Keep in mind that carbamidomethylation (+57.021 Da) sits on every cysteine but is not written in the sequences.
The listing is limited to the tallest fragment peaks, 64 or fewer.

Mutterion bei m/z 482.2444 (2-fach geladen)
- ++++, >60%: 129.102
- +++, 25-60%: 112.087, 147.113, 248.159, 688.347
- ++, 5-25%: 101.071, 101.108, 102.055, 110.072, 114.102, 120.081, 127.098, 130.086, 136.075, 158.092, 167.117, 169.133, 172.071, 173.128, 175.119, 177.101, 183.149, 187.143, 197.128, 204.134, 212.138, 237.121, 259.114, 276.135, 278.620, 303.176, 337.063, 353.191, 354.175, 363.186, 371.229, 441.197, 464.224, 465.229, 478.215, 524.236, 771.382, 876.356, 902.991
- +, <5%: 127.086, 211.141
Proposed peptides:
  KM(ox)PLDDTK (confidence 99%)
Modified residues: oxidation on M2
Calculated mass: 962.4743 Da
Precursor mass error: -0.0 ppm
Source protein: Exportin-6 (XPO6, Q96QU8)
Neutral mass: 962.474 Da
Stretches of unproven order: K1-M2, P3-L4
Ion assignments: 101.108 a1, 129.102 y1-H2O, 130.086 y1-NH3, 147.113 y1, 212.138 b2-CH4SO, 248.159 y2, 259.114 b2-NH3, 276.135 b2, 363.186 y3, 441.197 internal PLDD, 478.215 y4, 688.347 y6, 771.382 y7-CH4SO

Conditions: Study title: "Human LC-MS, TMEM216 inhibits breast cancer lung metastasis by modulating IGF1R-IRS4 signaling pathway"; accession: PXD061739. Species of origin: Homo sapiens. The study examines how TMEM216 restrains breast cancer lung metastasis through IGF1R-IRS4 signaling. To find TMEM216-associated proteins, Flag-tagged TMEM216 was expressed in 293FT cells, affinity-purified, and the eluate was resolved by SDS-PAGE and analyzed by mass spectrometry. Only a single run is deposited. Sample details: strain: 293FT; material: cells; genotype: Flag-TMEM216 expression; treatment: Flag pull-down, bait TMEM216; extract: anti-Flag affinity eluate, SDS-PAGE gel band. The sample was digested using trypsin. Acquisition: HCD on Q Exactive.